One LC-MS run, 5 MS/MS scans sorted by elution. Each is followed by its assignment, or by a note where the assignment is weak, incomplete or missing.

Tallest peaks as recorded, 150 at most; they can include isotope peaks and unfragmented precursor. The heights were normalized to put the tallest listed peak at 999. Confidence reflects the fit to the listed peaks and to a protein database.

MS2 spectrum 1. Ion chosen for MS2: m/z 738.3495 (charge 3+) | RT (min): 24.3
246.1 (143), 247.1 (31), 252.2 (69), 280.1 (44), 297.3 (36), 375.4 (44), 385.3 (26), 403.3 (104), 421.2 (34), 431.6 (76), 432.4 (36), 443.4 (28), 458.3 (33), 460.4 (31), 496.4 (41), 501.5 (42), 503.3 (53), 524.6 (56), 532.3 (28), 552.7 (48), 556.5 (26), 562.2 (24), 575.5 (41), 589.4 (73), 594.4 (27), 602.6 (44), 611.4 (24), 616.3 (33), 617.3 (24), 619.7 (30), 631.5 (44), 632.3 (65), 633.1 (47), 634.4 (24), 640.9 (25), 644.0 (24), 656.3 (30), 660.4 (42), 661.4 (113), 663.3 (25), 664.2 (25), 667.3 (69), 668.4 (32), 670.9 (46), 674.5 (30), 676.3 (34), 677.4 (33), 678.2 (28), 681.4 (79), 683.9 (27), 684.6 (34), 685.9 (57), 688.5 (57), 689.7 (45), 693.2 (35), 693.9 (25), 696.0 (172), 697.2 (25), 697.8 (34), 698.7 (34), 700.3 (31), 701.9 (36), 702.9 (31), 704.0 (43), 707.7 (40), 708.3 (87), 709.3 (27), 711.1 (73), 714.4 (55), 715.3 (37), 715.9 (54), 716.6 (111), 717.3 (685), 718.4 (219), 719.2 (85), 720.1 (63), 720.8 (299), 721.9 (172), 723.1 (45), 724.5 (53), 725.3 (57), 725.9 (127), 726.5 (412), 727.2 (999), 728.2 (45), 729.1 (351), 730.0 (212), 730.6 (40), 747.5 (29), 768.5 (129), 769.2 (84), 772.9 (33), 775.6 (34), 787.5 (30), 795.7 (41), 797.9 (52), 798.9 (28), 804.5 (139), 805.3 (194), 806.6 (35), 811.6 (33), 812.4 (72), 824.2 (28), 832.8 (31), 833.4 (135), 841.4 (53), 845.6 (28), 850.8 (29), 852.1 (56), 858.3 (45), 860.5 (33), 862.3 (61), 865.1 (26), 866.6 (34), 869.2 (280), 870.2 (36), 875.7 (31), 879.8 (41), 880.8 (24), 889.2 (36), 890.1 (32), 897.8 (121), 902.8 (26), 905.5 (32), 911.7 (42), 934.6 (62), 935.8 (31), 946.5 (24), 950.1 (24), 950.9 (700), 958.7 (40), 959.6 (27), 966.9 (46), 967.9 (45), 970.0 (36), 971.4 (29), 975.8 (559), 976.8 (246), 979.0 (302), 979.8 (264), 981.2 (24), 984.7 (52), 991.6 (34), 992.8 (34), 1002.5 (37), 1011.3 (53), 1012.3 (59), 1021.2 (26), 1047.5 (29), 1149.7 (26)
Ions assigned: -
Possible peptides: no reliable match

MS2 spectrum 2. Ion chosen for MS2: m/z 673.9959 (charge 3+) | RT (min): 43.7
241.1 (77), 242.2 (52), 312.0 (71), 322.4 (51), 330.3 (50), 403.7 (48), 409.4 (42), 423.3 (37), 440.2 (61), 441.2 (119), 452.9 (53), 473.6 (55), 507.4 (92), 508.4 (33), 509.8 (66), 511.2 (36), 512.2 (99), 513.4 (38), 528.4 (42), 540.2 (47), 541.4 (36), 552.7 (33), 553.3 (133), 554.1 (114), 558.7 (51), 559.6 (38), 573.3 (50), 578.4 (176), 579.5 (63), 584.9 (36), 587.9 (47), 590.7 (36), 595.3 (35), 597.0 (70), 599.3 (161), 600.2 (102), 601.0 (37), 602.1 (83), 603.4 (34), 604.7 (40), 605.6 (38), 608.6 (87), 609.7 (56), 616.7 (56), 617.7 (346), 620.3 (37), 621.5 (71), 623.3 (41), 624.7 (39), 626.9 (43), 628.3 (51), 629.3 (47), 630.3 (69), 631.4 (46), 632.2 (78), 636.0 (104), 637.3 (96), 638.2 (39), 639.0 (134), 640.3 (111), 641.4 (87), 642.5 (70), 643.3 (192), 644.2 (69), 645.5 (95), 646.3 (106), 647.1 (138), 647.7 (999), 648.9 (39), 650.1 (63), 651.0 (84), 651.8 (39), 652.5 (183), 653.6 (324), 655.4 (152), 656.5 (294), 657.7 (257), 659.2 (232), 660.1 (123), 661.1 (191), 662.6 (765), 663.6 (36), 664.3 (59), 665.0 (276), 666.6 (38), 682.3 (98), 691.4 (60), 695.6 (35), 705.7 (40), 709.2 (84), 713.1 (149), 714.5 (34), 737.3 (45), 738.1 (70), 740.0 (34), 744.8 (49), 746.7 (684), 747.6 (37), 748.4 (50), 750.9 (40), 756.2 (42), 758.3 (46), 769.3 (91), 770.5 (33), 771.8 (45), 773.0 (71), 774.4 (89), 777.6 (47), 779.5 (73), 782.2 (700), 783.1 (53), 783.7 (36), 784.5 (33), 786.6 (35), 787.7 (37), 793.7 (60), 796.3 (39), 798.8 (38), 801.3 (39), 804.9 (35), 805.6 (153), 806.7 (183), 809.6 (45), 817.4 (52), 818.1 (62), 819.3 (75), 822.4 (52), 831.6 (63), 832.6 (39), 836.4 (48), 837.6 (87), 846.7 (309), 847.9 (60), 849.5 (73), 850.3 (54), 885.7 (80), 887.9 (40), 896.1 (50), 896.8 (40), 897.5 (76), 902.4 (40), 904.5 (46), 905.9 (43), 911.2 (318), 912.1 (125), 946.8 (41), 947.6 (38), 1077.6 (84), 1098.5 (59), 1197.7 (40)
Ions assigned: 507.4 -> y3, 578.4 -> y4, 691.4 -> y5, 805.6 -> y6, 904.5 -> y7, 553.3 -> y9²⁺, 617.7 -> y10²⁺, 682.3 -> y11²⁺, 746.7 -> y12²⁺, 782.2 -> y13²⁺, 846.7 -> y14²⁺, 911.2 -> y15²⁺, 837.6 -> y14-H2O²⁺, 441.2 -> b4-NH3, 512.2 -> b5-NH3, 640.3 -> b6-H2O, 769.3 -> b7-H2O, 599.3 -> b11-H2O²⁺, 656.5 -> b12-H2O²⁺, 713.1 -> b13-H2O²⁺, 608.6 -> b11²⁺ or y10-H2O²⁺, 508.4 -> y3 iso1, 513.4 -> b5-NH3 iso1, 579.5 -> y4 iso1
Possible peptides:
* QAEEAEEQSNVNLAK(cam)FR, strong, 90%
Mods: carbamidomethylation on K15
Theoretical neutral mass: 2018.9657 Da
Mass error: +0.1 ppm
Order taken from the database: Q1-A2, S9-N10, K15-R17

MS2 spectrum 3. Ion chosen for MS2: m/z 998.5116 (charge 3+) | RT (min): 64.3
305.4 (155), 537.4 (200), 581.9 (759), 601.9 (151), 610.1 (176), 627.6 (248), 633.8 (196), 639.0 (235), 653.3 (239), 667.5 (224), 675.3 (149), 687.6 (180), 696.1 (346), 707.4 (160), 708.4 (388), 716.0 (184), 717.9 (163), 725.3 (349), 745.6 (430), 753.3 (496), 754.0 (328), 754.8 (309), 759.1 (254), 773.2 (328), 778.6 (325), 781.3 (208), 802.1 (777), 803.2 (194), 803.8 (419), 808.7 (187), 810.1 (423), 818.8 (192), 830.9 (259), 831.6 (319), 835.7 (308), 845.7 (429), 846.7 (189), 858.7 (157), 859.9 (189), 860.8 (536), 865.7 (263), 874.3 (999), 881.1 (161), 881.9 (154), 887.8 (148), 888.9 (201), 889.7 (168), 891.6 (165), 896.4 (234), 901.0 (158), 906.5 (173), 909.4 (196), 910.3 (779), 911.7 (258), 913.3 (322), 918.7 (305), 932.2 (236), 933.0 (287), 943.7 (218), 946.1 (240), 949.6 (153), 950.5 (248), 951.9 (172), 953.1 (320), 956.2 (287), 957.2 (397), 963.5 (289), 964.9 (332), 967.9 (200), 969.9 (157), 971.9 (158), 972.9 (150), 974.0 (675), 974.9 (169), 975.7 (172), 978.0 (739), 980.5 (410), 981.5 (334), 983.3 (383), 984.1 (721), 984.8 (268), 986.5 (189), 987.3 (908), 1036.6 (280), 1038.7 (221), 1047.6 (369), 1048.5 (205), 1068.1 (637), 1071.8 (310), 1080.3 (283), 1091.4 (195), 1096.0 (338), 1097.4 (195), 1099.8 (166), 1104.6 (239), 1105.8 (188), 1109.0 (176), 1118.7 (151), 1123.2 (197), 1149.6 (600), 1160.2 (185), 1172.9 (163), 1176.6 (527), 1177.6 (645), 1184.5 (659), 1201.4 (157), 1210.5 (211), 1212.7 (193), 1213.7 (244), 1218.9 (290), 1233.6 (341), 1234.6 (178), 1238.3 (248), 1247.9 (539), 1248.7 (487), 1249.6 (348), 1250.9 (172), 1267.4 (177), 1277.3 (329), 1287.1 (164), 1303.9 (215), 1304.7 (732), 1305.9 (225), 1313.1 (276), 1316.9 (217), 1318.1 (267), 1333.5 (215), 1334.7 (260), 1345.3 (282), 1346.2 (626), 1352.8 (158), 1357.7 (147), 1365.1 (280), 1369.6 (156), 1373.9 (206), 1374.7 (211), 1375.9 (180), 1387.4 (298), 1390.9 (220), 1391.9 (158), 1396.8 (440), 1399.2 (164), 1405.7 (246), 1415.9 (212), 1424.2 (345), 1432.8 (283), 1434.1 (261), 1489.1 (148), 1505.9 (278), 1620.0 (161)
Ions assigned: -
Possible peptides: none found

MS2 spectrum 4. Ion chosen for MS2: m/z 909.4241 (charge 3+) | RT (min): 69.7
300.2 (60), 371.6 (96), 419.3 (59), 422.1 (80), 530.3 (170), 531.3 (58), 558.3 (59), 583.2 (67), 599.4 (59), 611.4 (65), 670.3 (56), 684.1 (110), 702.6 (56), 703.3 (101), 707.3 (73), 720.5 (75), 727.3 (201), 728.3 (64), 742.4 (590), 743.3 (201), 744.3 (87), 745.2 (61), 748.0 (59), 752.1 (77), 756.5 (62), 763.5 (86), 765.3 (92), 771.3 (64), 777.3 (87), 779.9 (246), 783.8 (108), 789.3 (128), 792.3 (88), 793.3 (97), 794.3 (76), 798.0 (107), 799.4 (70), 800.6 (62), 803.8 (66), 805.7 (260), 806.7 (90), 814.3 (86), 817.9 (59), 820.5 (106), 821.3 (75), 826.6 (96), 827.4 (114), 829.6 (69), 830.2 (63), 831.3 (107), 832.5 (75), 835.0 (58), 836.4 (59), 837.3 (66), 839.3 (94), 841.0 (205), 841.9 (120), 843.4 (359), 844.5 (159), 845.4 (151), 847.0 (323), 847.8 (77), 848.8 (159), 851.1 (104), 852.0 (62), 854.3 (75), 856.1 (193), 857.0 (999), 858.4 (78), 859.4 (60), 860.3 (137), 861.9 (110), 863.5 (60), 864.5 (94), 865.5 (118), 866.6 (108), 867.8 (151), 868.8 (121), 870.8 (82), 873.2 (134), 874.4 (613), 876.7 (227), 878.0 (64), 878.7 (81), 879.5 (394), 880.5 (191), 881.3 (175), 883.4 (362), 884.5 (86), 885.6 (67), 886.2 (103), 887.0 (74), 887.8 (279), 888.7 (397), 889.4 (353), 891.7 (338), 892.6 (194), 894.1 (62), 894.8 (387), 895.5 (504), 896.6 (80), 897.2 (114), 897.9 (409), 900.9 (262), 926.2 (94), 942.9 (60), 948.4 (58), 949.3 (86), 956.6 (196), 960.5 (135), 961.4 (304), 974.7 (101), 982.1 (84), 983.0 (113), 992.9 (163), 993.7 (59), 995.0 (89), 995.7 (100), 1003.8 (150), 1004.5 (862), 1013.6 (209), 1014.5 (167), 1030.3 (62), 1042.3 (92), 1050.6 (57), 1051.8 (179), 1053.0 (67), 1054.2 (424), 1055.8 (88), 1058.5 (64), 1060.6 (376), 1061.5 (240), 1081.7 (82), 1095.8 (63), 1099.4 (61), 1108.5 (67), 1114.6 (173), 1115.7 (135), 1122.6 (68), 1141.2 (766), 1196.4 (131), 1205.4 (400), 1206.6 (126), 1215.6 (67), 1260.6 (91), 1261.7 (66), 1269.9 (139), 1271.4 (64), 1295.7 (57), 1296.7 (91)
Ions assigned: 530.3 -> y4, 742.4 -> y6, 843.4 -> y7, 956.6 -> y8, 1013.6 -> y9, 1114.6 -> y10, 1215.6 -> y11, 684.1 -> y12²⁺, 727.3 -> y13²⁺, 777.3 -> y14²⁺, 805.7 -> y15²⁺, 960.5 -> y17²⁺, 1060.6 -> y19²⁺, 1205.4 -> y21²⁺, 1269.9 -> y22²⁺, 847.0 -> y22³⁺, 720.5 -> b6, 886.2 -> b16²⁺, 992.9 -> b18²⁺, 300.2 -> b3-H2O, 789.3 -> b7-H2O, 531.3 -> y4 iso1, 743.3 -> y6 iso1, 844.5 -> y7 iso1, 1014.5 -> y9 iso1, 1115.7 -> y10 iso1
Possible peptides:
* STEEC(cam)LSYFGVSETTGLTPDQVKR with a sodium ion in place of a proton (+21.982 Da) (unlocalised), strong, 90%
Protein match: Sarcoplasmic/endoplasmic reticulum calcium ATPase 1 (Atp2a1, Q8R429)
Species: Mus musculus

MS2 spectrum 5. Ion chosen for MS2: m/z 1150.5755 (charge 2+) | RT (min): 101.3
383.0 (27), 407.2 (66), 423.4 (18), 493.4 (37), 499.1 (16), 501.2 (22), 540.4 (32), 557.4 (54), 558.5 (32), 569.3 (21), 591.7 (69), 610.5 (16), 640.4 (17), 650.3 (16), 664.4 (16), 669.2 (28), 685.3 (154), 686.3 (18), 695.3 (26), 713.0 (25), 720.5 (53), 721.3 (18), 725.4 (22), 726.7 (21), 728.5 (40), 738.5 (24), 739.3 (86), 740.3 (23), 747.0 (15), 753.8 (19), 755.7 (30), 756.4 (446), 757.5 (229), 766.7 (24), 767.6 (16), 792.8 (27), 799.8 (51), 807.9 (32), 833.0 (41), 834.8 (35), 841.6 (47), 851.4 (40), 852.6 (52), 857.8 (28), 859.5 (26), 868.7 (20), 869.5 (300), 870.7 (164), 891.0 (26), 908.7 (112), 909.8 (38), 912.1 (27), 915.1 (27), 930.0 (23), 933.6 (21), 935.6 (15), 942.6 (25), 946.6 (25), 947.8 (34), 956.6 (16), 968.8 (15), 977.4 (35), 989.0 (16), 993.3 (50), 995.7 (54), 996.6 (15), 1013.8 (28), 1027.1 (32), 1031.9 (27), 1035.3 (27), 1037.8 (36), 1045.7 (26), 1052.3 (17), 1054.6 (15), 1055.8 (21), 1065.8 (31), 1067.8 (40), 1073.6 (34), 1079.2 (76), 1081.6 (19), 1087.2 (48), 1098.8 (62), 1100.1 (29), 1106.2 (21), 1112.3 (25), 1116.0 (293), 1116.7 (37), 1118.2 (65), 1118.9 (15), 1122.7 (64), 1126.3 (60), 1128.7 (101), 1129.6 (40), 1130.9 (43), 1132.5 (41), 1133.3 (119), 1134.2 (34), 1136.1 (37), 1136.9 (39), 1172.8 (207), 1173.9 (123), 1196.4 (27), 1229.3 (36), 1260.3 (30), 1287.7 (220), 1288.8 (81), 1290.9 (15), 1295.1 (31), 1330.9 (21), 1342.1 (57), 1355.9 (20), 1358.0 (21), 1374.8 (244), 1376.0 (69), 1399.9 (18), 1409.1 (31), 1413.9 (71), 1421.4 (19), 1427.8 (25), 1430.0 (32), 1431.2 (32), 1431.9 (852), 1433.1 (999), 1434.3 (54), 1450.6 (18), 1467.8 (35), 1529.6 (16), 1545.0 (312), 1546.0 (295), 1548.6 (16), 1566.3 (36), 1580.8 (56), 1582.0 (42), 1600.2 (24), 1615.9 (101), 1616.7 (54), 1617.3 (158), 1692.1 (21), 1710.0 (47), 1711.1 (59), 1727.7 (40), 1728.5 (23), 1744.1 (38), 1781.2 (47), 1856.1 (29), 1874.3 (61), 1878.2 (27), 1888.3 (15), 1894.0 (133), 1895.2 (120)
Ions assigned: 720.5 -> y6, 946.6 -> y8, 1172.8 -> y10, 1287.7 -> y11, 1374.8 -> y12, 1431.9 -> y13, 1545.0 -> y14, 1615.9 -> y15, 1744.1 -> y16, 557.4 -> b4, 685.3 -> b5, 756.4 -> b6, 869.5 -> b7, 1128.7 -> b10, 1467.8 -> b13, 1580.8 -> b14, 1710.0 -> b15, 1894.0 -> b17, 1413.9 -> y13-H2O, 1856.1 -> y17-NH3, 738.5 -> b6-H2O, 739.3 -> b6-NH3, 851.4 -> b7-H2O, 852.6 -> b7-NH3, 728.5 -> a6, 841.6 -> a7, 686.3 -> b5 iso1, 721.3 -> y6 iso1, 740.3 -> b6-NH3 iso1, 757.5 -> b6 iso1, 870.7 -> b7 iso1, 1129.6 -> b10 iso1, 1173.9 -> y10 iso1, 1288.8 -> y11 iso1, 1376.0 -> y12 iso1, 1546.0 -> y14 iso1, 1711.1 -> b15 iso1
Possible peptides:
* (cam)-SPWEQAIGSDPELLEALYPK, moderate, 70%

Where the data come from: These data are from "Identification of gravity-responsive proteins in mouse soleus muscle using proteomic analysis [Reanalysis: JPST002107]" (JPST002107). This one is from Mus musculus. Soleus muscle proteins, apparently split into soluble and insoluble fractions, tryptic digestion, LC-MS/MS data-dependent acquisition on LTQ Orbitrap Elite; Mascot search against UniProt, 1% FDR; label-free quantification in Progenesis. The sample: strain: C57BL/6J; material: soleus muscle; treatment: hindlimb unloading. The enzyme used for digestion was trypsin. Instrument: LTQ Orbitrap Elite. MS2 resolution: low (0.5 m/z tolerance).